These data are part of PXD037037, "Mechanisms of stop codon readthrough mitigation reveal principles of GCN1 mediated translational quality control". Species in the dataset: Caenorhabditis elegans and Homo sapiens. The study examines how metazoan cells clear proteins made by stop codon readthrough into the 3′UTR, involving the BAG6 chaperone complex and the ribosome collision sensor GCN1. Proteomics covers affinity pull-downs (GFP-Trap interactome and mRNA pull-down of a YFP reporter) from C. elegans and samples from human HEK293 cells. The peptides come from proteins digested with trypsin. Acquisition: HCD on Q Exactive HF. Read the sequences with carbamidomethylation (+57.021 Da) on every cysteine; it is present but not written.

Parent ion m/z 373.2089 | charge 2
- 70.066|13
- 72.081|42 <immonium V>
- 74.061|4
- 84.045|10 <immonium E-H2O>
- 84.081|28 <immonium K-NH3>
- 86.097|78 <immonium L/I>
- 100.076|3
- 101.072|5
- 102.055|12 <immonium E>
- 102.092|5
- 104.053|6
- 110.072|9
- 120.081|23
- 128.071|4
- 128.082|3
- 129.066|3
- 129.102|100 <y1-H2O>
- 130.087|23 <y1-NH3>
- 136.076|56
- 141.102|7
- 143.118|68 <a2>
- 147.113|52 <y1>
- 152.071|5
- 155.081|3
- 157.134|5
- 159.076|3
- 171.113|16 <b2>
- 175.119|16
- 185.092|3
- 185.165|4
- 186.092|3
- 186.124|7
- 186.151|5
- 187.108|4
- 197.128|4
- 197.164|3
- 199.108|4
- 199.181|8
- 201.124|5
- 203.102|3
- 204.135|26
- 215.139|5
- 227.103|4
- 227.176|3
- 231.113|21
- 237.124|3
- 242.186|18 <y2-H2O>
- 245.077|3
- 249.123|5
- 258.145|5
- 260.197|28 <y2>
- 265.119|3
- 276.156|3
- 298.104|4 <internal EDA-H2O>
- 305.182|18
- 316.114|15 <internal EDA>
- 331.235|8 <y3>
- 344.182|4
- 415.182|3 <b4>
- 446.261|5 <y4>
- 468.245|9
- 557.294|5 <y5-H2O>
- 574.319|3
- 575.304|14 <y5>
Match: AVEDAIK
Certainty: probable, 95%
Other possibilities: none in contention
Mods: none
Taxon: Caenorhabditis elegans